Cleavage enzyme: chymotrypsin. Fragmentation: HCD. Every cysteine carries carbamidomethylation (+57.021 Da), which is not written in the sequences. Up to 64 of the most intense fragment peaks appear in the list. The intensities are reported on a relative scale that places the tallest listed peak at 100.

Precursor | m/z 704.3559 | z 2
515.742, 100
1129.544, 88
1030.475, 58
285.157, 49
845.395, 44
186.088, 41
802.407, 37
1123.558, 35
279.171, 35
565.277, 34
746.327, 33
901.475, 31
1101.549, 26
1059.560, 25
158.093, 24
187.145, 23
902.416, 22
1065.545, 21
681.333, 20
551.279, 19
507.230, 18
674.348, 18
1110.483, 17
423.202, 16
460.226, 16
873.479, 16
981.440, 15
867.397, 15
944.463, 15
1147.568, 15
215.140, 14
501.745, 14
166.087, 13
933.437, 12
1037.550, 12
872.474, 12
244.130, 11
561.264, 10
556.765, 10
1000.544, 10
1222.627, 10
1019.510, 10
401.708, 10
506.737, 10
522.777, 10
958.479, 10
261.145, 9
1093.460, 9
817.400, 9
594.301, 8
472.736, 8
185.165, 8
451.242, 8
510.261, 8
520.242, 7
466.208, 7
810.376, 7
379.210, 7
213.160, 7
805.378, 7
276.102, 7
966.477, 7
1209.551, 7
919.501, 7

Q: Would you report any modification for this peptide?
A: Yes. Modification(s): oxidation on M5.

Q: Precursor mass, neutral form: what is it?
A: Result 1406.697 Da; calc: (m/z − 1.00728) × 2.

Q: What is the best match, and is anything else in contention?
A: NAVGM[Oxidation]GRAEQVIF 99%

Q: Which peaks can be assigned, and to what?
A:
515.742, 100 b10^2
1129.544, 88 b11
1030.475, 58 b10
285.157, 49 b3
845.395, 44 none
186.088, 41 b2
802.407, 37 none
1123.558, 35 y10
279.171, 35 y2
565.277, 34 b11^2
746.327, 33 none
901.475, 31 none
1101.549, 26 a11
1059.560, 25 y10-CH4SO
158.093, 24 a2
187.145, 23 none
902.416, 22 b9
1065.545, 21 b11-CH4SO
681.333, 20 none
551.279, 19 none
507.230, 18 b10-NH3^2
674.348, 18 none
1110.483, 17 none
423.202, 16 none
460.226, 16 none
873.479, 16 none
981.440, 15 none
867.397, 15 none
944.463, 15 none
1147.568, 15 none
215.140, 14 none
501.745, 14 none
166.087, 13 y1
933.437, 12 none
1037.550, 12 none
872.474, 12 none
244.130, 11 none
561.264, 10 none
556.765, 10 b11-NH3^2
1000.544, 10 none
1222.627, 10 y11
1019.510, 10 none
401.708, 10 none
506.737, 10 b10-H2O^2
522.777, 10 none
958.479, 10 none
261.145, 9 none
1093.460, 9 none
817.400, 9 none
594.301, 8 none
472.736, 8 none
185.165, 8 int(VI-CO)
451.242, 8 none
510.261, 8 none
520.242, 7 none
466.208, 7 none
810.376, 7 none
379.210, 7 none
213.160, 7 int(VI)
805.378, 7 none
276.102, 7 none
966.477, 7 b10-CH4SO
1209.551, 7 none
919.501, 7 y8

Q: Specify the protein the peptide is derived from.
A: Nectin-2 (NECTIN2, Q92692), residues 333 to 345.

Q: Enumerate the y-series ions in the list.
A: y1, y2, y8, y10 and y11.

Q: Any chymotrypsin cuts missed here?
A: No site was missed.

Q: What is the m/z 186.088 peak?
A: m/z 186.088 is b2: the first 2 residues (NA), charge 1+.